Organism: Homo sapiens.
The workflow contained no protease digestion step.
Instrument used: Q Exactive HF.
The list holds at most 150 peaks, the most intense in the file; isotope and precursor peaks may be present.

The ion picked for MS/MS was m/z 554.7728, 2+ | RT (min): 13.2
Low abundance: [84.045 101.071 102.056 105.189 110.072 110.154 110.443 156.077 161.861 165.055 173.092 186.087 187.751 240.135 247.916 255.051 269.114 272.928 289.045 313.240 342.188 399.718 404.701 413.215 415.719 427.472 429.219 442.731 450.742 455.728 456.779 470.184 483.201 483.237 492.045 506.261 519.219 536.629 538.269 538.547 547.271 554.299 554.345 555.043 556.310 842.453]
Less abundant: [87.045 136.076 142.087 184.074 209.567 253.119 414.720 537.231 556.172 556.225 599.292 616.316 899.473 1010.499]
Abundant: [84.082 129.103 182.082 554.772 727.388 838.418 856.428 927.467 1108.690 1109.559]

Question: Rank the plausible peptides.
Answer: GQRQEKEAY
Confidence in the match: 99%

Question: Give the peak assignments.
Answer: y1 (182.082) | y2 (253.119) | b2 (186.087) | b3 (342.188) | b5 (599.292) | b6 (727.388) | b7 (856.428) | b8 (927.467) | b7-H2O (838.418) | b8-NH3++ (455.728) | a8 (899.473) | precursor++ (554.772) | immonium E-H2O (84.045) | immonium K-NH3 (84.082) | immonium Q (101.071) | immonium E (102.056) | immonium Y (136.076)

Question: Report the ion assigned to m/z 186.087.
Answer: That's b2 at m/z 186.087, in other words the first 2 residues (GQ), charge 1+.

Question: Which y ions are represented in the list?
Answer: y1 and y2.

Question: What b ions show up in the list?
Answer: b2, b3, b5, b6, b7 and b8.

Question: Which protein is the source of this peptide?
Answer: Arf-GAP with coiled-coil, ANK repeat and PH domain-containing protein 2 (ACAP2, Q15057), residues 494 to 502.